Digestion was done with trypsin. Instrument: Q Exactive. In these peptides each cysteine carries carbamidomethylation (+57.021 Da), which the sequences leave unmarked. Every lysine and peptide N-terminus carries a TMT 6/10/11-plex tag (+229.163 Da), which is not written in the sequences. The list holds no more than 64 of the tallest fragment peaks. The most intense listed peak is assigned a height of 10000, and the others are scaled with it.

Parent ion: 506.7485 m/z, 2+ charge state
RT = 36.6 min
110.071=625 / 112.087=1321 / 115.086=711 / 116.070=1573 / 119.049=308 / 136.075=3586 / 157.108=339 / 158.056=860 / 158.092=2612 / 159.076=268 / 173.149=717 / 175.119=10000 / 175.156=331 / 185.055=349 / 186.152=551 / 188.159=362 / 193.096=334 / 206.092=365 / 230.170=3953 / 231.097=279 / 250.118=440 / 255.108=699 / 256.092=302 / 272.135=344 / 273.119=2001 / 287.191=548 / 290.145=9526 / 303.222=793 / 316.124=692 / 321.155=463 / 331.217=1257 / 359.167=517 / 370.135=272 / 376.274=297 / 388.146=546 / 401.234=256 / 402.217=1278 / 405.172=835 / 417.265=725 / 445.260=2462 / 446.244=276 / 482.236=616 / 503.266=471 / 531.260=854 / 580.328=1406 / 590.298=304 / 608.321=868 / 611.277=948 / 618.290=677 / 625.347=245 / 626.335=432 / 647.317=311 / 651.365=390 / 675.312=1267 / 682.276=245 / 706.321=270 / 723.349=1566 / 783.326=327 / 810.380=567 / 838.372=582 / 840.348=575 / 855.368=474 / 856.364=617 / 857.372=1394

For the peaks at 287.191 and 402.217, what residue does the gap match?
For a gap of 115.026, the match is aspartate (D), with residue mass 115.027.

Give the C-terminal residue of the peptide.
Arginine, symbol R.

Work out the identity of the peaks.
175.12 y1 | 230.17 tag ion | 136.08 imm Y | 158.09 y1-NH3 | 112.09 imm R-NH3 | 402.22 b2 | 675.31 b5 | 611.28 y5 | 531.26 b3 | 618.29 b4 | 482.24 y4 | 838.37 b6 | 810.38 a6 | 287.19 b1 | 503.27 a3 | 321.16 y2-NH3 | 157.11 y1-H2O | 647.32 a5 | 590.30 a4

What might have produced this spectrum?
GDESGYR (prob. 99%)

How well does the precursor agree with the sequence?
A theoretical m/z of 506.7485 puts the error at 0.0 ppm.

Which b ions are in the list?
b1, b2, b3, b4, b5 and b6.